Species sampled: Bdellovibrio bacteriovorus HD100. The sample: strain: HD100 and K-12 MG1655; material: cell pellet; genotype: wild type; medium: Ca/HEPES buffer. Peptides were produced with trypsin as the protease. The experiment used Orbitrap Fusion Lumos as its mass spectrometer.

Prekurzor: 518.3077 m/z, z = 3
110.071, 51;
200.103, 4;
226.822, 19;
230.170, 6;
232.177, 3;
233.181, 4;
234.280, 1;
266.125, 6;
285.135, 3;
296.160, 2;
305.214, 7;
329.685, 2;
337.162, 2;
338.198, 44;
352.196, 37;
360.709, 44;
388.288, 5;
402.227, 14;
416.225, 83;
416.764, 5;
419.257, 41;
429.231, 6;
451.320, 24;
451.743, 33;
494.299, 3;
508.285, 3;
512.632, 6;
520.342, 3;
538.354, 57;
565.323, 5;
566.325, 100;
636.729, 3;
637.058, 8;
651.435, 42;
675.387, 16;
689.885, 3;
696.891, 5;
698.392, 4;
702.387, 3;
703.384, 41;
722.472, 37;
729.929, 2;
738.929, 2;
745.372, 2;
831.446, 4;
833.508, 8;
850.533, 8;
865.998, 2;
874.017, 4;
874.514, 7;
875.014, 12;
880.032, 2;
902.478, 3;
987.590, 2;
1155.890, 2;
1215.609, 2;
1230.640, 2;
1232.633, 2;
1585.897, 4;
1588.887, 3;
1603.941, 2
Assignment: (tmtpro)-NFHQALSK(tmtpro) [99%]
Elemental formula: C58[13C]14H115N15[15N]4O18
Precursor error: -0.4 ppm
Cleavages seen: 7 of 7
Protein's organism: Bdellovibrio bacteriovorus
Precursor neutral mass: 1551.901 Da
Order not shown by the fragments: none
Ions assigned:
110.071, 51 <imm. H>;
200.103, 4 <internal-QA>;
226.822, 19 <?>;
230.170, 6 <?>;
232.177, 3 <?>;
233.181, 4 <?>;
234.280, 1 <?>;
266.125, 6 <internal-HQ>;
285.135, 3 <internal-FH>;
296.160, 2 <?>;
305.214, 7 <cleaved tag>;
329.685, 2 <?>;
337.162, 2 <internal-HQA>;
338.198, 44 <?>;
352.196, 37 <b3²⁺>;
360.709, 44 <?>;
388.288, 5 <?>;
402.227, 14 <?>;
416.225, 83 <b4²⁺>;
416.764, 5 <y5-H2O²⁺>;
419.257, 41 <b1>;
429.231, 6 <?>;
451.320, 24 <y1>;
451.743, 33 <b5²⁺>;
494.299, 3 <y6²⁺>;
508.285, 3 <b6²⁺>;
512.632, 6 <prec-NH3³⁺>;
520.342, 3 <y2-H2O>;
538.354, 57 <y2>;
565.323, 5 <?>;
566.325, 100 <b2>;
636.729, 3 <?>;
637.058, 8 <?>;
651.435, 42 <y3>;
675.387, 16 <a3>;
689.885, 3 <?>;
696.891, 5 <?>;
698.392, 4 <?>;
702.387, 3 <?>;
703.384, 41 <b3>;
722.472, 37 <y4>;
729.929, 2 <?>;
738.929, 2 <?>;
745.372, 2 <?>;
831.446, 4 <b4>;
833.508, 8 <y5-NH3>;
850.533, 8 <y5>;
865.998, 2 <?>;
874.017, 4 <?>;
874.514, 7 <?>;
875.014, 12 <?>;
880.032, 2 <?>;
902.478, 3 <b5>;
987.590, 2 <y6>;
1155.890, 2 <?>;
1215.609, 2 <?>;
1230.640, 2 <?>;
1232.633, 2 <?>;
1585.897, 4 <?>;
1588.887, 3 <?>;
1603.941, 2 <?>